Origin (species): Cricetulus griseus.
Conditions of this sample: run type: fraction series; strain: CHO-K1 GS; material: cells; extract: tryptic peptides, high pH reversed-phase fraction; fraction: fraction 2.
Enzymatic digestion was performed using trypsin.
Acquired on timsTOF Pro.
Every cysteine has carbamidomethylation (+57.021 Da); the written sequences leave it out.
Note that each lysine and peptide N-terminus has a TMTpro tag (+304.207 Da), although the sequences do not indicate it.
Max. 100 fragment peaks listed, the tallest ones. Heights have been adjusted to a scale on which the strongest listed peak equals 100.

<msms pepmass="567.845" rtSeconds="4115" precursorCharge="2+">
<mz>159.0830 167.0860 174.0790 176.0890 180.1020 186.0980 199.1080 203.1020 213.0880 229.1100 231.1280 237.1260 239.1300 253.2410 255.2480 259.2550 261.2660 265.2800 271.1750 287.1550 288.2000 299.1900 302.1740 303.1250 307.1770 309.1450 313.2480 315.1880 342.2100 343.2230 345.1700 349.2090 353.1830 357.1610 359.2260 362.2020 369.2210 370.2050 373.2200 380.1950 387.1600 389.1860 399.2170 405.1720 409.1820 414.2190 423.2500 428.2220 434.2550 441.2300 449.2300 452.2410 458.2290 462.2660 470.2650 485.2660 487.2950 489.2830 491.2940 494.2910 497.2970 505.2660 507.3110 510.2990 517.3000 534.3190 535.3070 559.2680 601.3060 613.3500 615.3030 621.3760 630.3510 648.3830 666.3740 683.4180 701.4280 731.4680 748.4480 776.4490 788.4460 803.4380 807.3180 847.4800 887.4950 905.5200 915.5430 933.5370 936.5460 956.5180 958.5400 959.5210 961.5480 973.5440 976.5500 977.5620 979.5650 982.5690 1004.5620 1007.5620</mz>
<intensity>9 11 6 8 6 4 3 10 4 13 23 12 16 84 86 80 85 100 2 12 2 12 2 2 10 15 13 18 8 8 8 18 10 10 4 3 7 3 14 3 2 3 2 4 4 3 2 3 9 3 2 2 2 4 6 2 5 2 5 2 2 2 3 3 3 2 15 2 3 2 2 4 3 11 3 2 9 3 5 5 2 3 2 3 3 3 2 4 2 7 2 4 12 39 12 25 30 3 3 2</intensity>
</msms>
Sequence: ETIQALR [0.90]
Modified residues: only the fixed ones | Explained intensity: 8% | Backbone bonds with an ion: 5 of 6 | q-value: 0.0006 | Measured neutral mass: 1133.675 Da
Ions assigned: 271.1750 (y2-NH3), 288.2000 (y2), 342.2100 (y3-NH3), 434.2550 (b1), 470.2650 (y4-NH3), 487.2950 (y4), 507.3110 (a2), 517.3000 (b2-H2O), 535.3070 (b2), 648.3830 (b3), 683.4180 (y6-H2O), 701.4280 (y6), 748.4480 (a4), 776.4490 (b4), 847.4800 (b5)